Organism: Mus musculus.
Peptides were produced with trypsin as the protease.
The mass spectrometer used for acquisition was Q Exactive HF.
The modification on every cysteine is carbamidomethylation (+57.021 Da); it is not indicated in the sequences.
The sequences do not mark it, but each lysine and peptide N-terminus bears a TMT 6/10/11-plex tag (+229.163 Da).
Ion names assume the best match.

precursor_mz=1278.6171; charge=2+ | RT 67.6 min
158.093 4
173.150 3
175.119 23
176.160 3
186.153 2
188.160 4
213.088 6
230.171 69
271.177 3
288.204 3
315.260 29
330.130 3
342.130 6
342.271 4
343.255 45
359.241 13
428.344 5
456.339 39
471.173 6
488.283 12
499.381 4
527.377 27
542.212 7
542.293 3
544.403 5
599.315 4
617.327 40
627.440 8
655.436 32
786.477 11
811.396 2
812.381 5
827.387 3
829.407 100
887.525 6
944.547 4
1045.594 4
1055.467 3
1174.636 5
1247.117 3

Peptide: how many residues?
20 residues.

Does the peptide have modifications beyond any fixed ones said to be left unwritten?
Yes. Modification entry: oxidation on M11.

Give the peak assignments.
mz,ion
158.093,y1-NH3+
175.119,y1+
213.088,internal DP
230.171,intact tag
271.177,y2-NH3+
288.204,y2+
315.260,a1+
330.130,internal EEA
342.130,internal PDE
343.255,b1+
359.241,y3+
428.344,a2+
456.339,b2+
471.173,internal PDEE
488.283,y4+
499.381,a3+
527.377,b3+
542.212,internal PDEEA
599.315,y5-H2O+
617.327,y5+
627.440,a4+
655.436,b4+
786.477,b5+
811.396,y7-H2O+
812.381,y7-NH3+
829.407,y7+
887.525,b6+
944.547,b7+
1045.594,b8+
1055.467,y9-NH3+
1174.636,b9+

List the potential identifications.
1. ILAQMTGTEYM(ox)QDPDEEALR [secure]

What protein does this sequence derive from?
LIM domain-binding protein 3 (Ldb3, Q9JKS4), residues 274 to 293.

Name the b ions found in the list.
b1, b2, b3, b4, b5, b6, b7, b8 and b9.

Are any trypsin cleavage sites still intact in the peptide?
There are none.

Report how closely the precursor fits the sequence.
The error is +4.3 ppm relative to the theoretical m/z of 1278.6116.